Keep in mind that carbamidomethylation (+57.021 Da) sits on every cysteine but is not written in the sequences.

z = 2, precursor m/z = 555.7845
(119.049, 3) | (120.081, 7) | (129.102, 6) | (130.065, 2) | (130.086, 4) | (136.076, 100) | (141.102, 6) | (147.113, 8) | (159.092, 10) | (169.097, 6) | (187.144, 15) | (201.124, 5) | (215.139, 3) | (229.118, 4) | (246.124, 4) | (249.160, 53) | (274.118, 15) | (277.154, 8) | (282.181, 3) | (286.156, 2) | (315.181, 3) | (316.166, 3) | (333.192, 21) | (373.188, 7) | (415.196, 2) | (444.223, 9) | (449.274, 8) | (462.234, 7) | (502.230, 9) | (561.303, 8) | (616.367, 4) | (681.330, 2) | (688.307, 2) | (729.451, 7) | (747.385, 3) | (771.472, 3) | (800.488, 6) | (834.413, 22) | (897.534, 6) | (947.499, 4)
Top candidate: YLSWVEWK [0.99]
PTMs: none | Molecular formula: C56H75N11O13 | Monoisotopic mass: 1109.5546 Da | Precursor mass error: -0.1 ppm | Organism: Homo sapiens | Precursor neutral mass: 1109.554 Da | Order taken from the database: none
Annotation:
147.113 y1
333.192 y2
462.234 y3
561.303 y4
747.385 y5
834.413 y6
947.499 y7
277.154 b2
129.102 y1-H2O
130.086 y1-NH3
315.181 y2-H2O
316.166 y2-NH3
444.223 y3-H2O
249.160 a2
201.124 internal LS
229.118 internal VE
246.124 internal SW-CO
274.118 internal SW
286.156 internal WV
373.188 internal SWV
415.196 internal WVE
502.230 internal SWVE
136.076 imm(Y)
159.092 imm(W)

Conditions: The sample originates from Homo sapiens. Experimental condition: run type: fraction series; strain: MHCC97H; material: cells; health: hepatocellular carcinoma; method: Q Exactive, data-dependent LC-MS/MS. Method used for fragmentation: HCD.